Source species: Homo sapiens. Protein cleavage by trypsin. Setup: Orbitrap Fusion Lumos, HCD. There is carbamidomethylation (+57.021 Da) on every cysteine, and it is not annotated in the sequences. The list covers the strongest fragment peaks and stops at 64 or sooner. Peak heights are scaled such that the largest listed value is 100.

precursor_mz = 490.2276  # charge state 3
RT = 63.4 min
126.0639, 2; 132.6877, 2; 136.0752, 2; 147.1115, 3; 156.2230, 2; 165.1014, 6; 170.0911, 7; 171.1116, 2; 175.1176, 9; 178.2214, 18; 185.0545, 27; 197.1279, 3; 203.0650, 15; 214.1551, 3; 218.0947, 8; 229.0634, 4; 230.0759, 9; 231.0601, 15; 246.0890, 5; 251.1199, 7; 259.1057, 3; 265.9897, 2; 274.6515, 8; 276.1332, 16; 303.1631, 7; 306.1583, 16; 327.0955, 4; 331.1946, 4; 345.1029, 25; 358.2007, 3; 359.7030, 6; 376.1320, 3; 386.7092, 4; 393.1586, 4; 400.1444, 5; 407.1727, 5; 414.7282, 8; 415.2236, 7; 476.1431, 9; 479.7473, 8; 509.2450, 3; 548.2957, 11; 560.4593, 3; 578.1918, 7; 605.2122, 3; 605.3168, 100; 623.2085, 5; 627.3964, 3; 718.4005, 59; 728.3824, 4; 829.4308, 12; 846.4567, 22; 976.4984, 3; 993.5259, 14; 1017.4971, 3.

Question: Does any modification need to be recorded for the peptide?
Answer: Yes. Modification(s): a diglycine remnant of ubiquitin on K9.

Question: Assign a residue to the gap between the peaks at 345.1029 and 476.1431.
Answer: The residue mass of methionine (M) is 131.0405, which matches the gap of 131.0402.

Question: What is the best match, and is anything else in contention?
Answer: DDNMFQIGK(+114.04)MR
Reliability: 0.99

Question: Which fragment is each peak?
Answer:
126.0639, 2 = unassigned; 132.6877, 2 = unassigned; 136.0752, 2 = unassigned; 147.1115, 3 = unassigned; 156.2230, 2 = unassigned; 165.1014, 6 = unassigned; 170.0911, 7 = unassigned; 171.1116, 2 = internal IG; 175.1176, 9 = y1; 178.2214, 18 = unassigned; 185.0545, 27 = unassigned; 197.1279, 3 = unassigned; 203.0650, 15 = a2; 214.1551, 3 = unassigned; 218.0947, 8 = internal NM-CO; 229.0634, 4 = unassigned; 230.0759, 9 = internal DN; 231.0601, 15 = b2; 246.0890, 5 = internal NM; 251.1199, 7 = unassigned; 259.1057, 3 = unassigned; 265.9897, 2 = unassigned; 274.6515, 8 = y3++; 276.1332, 16 = internal FQ; 303.1631, 7 = y4++; 306.1583, 16 = y2; 327.0955, 4 = b3-H2O; 331.1946, 4 = unassigned; 345.1029, 25 = b3; 358.2007, 3 = unassigned; 359.7030, 6 = y5++; 376.1320, 3 = unassigned; 386.7092, 4 = unassigned; 393.1586, 4 = internal NMF; 400.1444, 5 = unassigned; 407.1727, 5 = internal MFQ; 414.7282, 8 = unassigned; 415.2236, 7 = y6-NH3++; 476.1431, 9 = b4; 479.7473, 8 = unassigned; 509.2450, 3 = unassigned; 548.2957, 11 = y3; 560.4593, 3 = unassigned; 578.1918, 7 = unassigned; 605.2122, 3 = unassigned; 605.3168, 100 = y4; 623.2085, 5 = b5; 627.3964, 3 = unassigned; 718.4005, 59 = y5; 728.3824, 4 = unassigned; 829.4308, 12 = y6-NH3; 846.4567, 22 = y6; 976.4984, 3 = y7-NH3; 993.5259, 14 = y7; 1017.4971, 3 = unassigned.

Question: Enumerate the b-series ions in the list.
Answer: b2, b3, b4 and b5.

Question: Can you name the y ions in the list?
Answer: y1, y2, y3, y4, y5, y6 and y7.